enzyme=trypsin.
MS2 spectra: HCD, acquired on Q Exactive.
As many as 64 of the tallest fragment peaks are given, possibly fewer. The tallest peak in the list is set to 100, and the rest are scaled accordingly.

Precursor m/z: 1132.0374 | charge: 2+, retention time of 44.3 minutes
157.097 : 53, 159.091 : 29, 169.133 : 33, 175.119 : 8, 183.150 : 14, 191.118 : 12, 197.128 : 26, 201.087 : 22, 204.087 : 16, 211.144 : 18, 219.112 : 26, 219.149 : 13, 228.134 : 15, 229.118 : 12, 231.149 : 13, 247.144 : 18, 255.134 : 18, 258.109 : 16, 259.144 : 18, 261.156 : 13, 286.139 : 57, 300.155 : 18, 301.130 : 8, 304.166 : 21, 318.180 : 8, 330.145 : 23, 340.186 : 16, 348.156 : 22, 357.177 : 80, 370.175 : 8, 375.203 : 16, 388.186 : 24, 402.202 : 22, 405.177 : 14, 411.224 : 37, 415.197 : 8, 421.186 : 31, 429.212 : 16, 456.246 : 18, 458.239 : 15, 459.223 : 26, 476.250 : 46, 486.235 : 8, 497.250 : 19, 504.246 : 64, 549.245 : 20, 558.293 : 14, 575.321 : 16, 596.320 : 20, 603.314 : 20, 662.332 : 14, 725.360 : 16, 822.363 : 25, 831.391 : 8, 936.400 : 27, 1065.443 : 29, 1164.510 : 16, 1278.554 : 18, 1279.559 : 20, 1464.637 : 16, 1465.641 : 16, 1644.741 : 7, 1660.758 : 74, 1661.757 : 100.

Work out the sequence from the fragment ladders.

The neutral mass of the precursor (m/z 1132.0374, 2+) is 2262.060 Da.

y ions, from the C-terminus, starting at water plus a proton (19.018):
y2 261.156: +242.138 = a gap, perhaps E + L/I, or K + N
y3 421.186: +160.030 = C(+57.02)
y4 549.245: +128.059 = Q
y5 662.332: +113.087 = L/I
y6 822.363: +160.031 = C(+57.02)
y7 936.400: +114.037 = N
y8 1065.443: +129.043 = E
y9 1164.510: +99.067 = V
y10 1278.554: +114.044 = N
y11 1464.637: +186.083 = W
y13 1660.758: +196.121 = a gap, perhaps P + V
Spacing between the final y ion and MH+: 602.31 = a gap, not read here

b ions in order from the N-terminus, measured from a proton (1.007):
b? 157.097: +156.090 = a gap, perhaps R, or G + V
b? 286.139: +129.042 = E
b? 357.177: +71.038 = A
b? 504.246: +147.069 = F
b? 603.314: +99.068 = V

The steps fix {156.090}EAFV{196.121}WNVENC(+57.02)LQC(+57.02){242.138}, where a mass stands for residues that they leave open. I and L are not distinguished.

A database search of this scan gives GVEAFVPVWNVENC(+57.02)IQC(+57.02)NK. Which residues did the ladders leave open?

The gap of 156.090 is GV, calculated 156.090.
The gap of 196.121 is PV, calculated 196.121.
The gap of 242.138 is NK, calculated 242.138.
Its calculated mass is 2262.056 Da, and the precursor gives 2262.060.

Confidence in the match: secure
Peak annotations: 261.156 y2 | 421.186 y3 | 549.245 y4 | 662.332 y5 | 822.363 y6 | 936.400 y7 | 1065.443 y8 | 1164.510 y9 | 1278.554 y10 | 1464.637 y11 | 1660.758 y13 | 157.097 b2 | 286.139 b3 | 357.177 b4 | 504.246 b5 | 603.314 b6 | 486.235 b5-H2O | 476.250 a5 | 575.321 a6 | 300.155 int. VEA | 318.180 int. AFV | 330.145 int. EAF-H2O | 348.156 int. EAF | 497.250 int. PVWN | 596.320 int. PVWNV | 725.360 int. PVWNVE | 159.091 immonium W | 1279.559 y10 isotope | 1465.641 y11 isotope | 1661.757 y13 isotope